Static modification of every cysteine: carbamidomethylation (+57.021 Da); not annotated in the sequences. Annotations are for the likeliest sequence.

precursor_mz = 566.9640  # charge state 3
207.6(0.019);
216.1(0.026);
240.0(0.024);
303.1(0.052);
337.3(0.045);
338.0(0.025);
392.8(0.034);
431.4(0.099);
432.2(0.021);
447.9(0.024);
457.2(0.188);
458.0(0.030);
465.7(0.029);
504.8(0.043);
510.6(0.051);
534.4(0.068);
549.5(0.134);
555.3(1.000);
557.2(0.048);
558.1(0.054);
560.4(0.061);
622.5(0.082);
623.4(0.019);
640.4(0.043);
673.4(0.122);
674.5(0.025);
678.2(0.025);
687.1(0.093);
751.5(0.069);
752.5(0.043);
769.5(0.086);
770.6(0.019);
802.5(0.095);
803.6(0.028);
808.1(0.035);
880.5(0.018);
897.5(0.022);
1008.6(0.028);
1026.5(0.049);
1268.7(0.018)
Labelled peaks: [(303.1, "y2 +QR"), (431.4, "y3 +K"), (216.1, "y3++"), (560.4, "y4 +E"), (673.4, "y5 +L"), (337.3, "y5++"), (802.5, "y6 +E"), (465.7, "y7++ +Q"), (687.1, "y11++"), (640.4, "b5"), (769.5, "b6 +E"), (897.5, "b7 +Q"), (1026.5, "b8 +E"), (1268.7, "b10 +LE"), (392.8, "y6-H2O++"), (751.5, "b6-H2O"), (880.5, "b7-NH3"), (1008.6, "b8-H2O"), (457.2, "y7-H2O++ or y7-NH3++"), (622.5, "y10++ or b5-H2O"), (432.2, "y3 13C"), (674.5, "y5 13C"), (752.5, "b6-H2O 13C"), (770.6, "b6 13C"), (803.6, "y6 13C")]
Candidates, best first:
#1 [+42.0106]-QRELAEQELEKQR (prob. 0.80)
Observed mass: 1697.870 Da

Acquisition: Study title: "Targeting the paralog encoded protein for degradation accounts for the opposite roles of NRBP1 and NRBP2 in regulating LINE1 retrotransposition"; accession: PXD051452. The sample under study is from Homo sapiens. Conditions of this sample: strain: MCF-7; material: cells; extract: immunoprecipitate, in-gel trypsin digest. Protease: trypsin. Fragment m/z values are accurate only to about 0.5.